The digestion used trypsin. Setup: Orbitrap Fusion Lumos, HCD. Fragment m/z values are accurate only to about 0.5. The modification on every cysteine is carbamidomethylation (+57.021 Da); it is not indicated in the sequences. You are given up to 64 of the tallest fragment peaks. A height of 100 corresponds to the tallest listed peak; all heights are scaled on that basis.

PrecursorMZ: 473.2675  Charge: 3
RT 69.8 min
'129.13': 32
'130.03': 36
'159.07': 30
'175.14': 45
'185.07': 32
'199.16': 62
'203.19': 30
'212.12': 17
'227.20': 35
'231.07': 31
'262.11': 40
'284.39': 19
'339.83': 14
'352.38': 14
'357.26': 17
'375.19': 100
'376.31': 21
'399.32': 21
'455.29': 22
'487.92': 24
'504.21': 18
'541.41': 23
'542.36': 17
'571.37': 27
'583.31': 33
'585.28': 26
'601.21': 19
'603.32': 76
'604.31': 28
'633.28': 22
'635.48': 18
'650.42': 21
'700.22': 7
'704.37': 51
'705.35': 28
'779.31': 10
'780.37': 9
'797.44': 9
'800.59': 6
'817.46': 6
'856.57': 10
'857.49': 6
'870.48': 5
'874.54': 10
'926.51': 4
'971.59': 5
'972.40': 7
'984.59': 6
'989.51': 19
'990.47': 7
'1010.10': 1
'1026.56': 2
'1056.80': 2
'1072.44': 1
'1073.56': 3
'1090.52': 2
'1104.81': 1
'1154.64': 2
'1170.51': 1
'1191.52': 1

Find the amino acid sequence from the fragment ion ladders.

A neutral mass of 1416.781 Da follows from the precursor at m/z 473.2675 with charge 3+.

Take water plus a proton (19.018) as the start and read the y series from the C-terminus:
y1 175.14: +156.12 = R
y2 262.11: +86.97 = S
y3 375.19: +113.08 = L/I
y5 603.32: +228.13 = possibly D + L/I, or E + V, or M + P, or N + N (order not shown)
y6 704.37: +101.05 = T
y7 817.46: +113.09 = L/I
y8 874.54: +57.08 = G
y9 989.51: +114.97 = D
y10 1090.52: +101.01 = T
y11 1191.52: +101.00 = T
Between the last y ion and the whole peptide (MH+): 226.27 = possibly E + P, or L/I + L/I (order not shown)

Start at 1.007 (a proton) and follow the b series from the N-terminus:
b2 227.20: +226.19 = possibly E + P, or L/I + L/I (order not shown)
b? 601.21: +374.01 = residues not identified by this step

That gives [gap 226.19]TTDGLT[gap 228.13]LSR; these steps do not settle the rest. Leu and Ile weigh the same, so both are written L.

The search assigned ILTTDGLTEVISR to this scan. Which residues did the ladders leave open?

Gap 226.19 -> IL (226.168)
Gap 228.13 -> EV (228.111)
Peptide mass: 1416.782 Da (calculated).

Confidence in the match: confident
Ion assignments: 175.14 is y(1), 199.16 is a(2), 227.20 is b(2), 262.11 is y(2), 357.26 is y(3)-H2O, 375.19 is y(3), 376.31 is y(3) isotope, 399.32 is b(8)-H2O^2, 583.31 is b(6)-H2O, 585.28 is y(5)-H2O, 601.21 is b(6), 603.32 is y(5), 604.31 is y(5) isotope, 704.37 is y(6), 705.35 is y(6) isotope, 797.44 is b(8)-H2O, 817.46 is y(7), 874.54 is y(8), 926.51 is b(9)-H2O, 972.40 is y(9)-NH3, 989.51 is y(9), 990.47 is y(9) isotope, 1073.56 is y(10)-NH3, 1090.52 is y(10), 1191.52 is y(11)